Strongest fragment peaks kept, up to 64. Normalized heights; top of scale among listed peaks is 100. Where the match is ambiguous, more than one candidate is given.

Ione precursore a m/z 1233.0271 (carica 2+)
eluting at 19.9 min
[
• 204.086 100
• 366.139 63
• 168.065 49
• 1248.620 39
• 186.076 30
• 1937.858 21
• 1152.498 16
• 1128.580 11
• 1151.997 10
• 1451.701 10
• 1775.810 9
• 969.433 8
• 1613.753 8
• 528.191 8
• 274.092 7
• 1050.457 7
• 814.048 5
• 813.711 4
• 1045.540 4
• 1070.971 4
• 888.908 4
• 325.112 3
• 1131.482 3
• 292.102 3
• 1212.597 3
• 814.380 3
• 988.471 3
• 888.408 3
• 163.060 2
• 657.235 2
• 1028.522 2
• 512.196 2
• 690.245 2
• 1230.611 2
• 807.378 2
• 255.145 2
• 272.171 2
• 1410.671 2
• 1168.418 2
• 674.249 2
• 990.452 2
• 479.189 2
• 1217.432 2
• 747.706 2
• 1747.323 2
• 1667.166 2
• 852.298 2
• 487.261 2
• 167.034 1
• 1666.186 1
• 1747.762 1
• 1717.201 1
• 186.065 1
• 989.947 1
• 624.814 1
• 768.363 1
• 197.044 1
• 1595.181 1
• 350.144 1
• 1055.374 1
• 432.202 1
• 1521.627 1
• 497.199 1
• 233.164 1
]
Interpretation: FLPSNGSAPR carrying about 1420 Da of N-glycan of unsettled composition, probability 90%
Neutral mass: 2464.040 Da
Assignments: 168.065: HexNAc-2H2O oxonium, 186.076: HexNAc-H2O oxonium, 204.086: HexNAc oxonium, 233.164: a2, 255.145: y2-NH3, 272.171: y2, 366.139: HexHexNAc oxonium, 487.261: y5, 528.191: Hex2HexNAc oxonium, 624.814: Y1++, 768.363: y8-NH3, 807.378: Y3++, 888.408: Y4++, 888.908: Y4++ M+1, 969.433: Y5++, 1045.540: Y0, 1248.620: Y1, 1451.701: Y2, 1613.753: Y3, 1775.810: Y4, 1937.858: Y5

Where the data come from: Tissue samples come in paired C and N pieces from nine donors (G2–G10), possibly cancer and adjacent normal tissue. Plasma and RB samples were processed in triplicate with additional pretreatment variants (SMSC, RPR). Protease used: trypsin. Fragmentation type: HCD.